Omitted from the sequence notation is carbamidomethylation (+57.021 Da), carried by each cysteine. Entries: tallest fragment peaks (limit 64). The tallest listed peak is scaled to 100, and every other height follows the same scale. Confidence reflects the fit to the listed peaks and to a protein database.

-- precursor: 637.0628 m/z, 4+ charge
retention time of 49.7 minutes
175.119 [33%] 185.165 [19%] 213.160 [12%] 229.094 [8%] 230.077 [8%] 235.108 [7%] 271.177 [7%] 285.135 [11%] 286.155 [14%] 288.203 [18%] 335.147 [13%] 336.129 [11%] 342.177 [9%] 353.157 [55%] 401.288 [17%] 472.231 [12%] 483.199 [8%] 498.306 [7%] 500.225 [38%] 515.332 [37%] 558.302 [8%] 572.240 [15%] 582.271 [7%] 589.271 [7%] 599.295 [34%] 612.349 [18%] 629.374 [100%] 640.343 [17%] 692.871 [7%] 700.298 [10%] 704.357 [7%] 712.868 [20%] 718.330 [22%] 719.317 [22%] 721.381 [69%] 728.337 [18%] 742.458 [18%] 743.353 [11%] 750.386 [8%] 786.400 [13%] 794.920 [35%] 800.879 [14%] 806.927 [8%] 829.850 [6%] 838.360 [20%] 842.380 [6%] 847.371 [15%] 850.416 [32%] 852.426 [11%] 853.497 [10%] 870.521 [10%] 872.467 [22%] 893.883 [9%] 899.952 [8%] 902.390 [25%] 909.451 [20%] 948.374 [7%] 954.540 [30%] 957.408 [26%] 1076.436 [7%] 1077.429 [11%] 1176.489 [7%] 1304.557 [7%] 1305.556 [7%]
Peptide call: TNHFVEGGDFGNREDQINNLLR
ID confidence: high
Other candidates: none found
Modified residues: none | Chemical formula: C108H165N35O37 | Error: +4.5 ppm | Cleavages seen: 15 of 21 | Observed mass: 2544.222 Da | Order not shown by the fragments: T1-H3, N12-D15
What each peak is:
mz,ion
629.374,y5
721.381,y12++
353.157,b3
500.225,b4
515.332,y4
794.920,y13++
599.295,b5
175.119,y1
957.408,b9
902.390,b16++
838.360,b15++
909.451,y16++
712.868,y12-NH3++
288.203,y2
742.458,y6
728.337,b6
612.349,y5-NH3
401.288,y3
786.400,y13-NH3++
335.147,b3-H2O
472.231,a4
285.135,int. HF
852.426,y14++
336.129,b3-NH3
853.497,y7-NH3
870.521,y7
893.883,b16-NH3++
342.177,int. INN
229.094,int. NN
483.199,b4-NH3
230.077,int. GGD
692.871,y11++
271.177,y2-NH3
498.306,y4-NH3
582.271,b5-NH3
829.850,b15-NH3++
842.380,b8

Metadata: The runs appear to be proteomic (1 µg total) injections of what may be sand samples, possibly extracted with acetic acid. They fall into two groups (e1 and e2) with three runs each. Digestion protease: trypsin. Fragmentation was done with HCD.